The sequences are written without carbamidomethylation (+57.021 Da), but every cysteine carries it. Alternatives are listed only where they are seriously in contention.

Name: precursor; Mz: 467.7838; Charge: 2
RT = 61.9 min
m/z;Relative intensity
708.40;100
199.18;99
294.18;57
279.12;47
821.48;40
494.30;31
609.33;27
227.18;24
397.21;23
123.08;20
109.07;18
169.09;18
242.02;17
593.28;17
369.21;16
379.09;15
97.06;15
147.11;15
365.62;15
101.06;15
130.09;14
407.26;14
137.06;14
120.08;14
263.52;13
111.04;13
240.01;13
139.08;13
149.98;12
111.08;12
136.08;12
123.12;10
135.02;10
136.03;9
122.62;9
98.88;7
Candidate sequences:
1. IIVDSIFK - firm
Modified residues: none | Monoisotopic mass: 933.5535 Da | Precursor mass error: -0.5 ppm | Matched intensity: 53% | Cleavages seen: 7 of 7 | Protein match: Repetitive organellar protein, putative (PBANKA_0301000, A0A509AHG7) | Observed mass: 933.553 Da | Stretches of unproven order: none
Fragment assignments: 708.40 -> y6, 199.18 -> a2, 294.18 -> y2, 821.48 -> y7, 494.30 -> y4, 609.33 -> y5, 227.18 -> b2, 147.11 -> y1, 130.09 -> y1-NH3, 407.26 -> y3, 120.08 -> imm F

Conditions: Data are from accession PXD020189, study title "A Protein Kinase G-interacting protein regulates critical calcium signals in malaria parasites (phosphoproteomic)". Biological source: Plasmodium berghei ANKA. Proteins separated by SDS-PAGE, 180-220 kDa band excised, in-gel trypsin digestion, TiO2 then Fe-NTA phosphopeptide enrichment; nanoLC C18 90 min gradient, Orbitrap Fusion Lumos DDA with HCD. The sample: strain: ANKA. enzyme=trypsin. The instrument in this experiment was Orbitrap Fusion Lumos.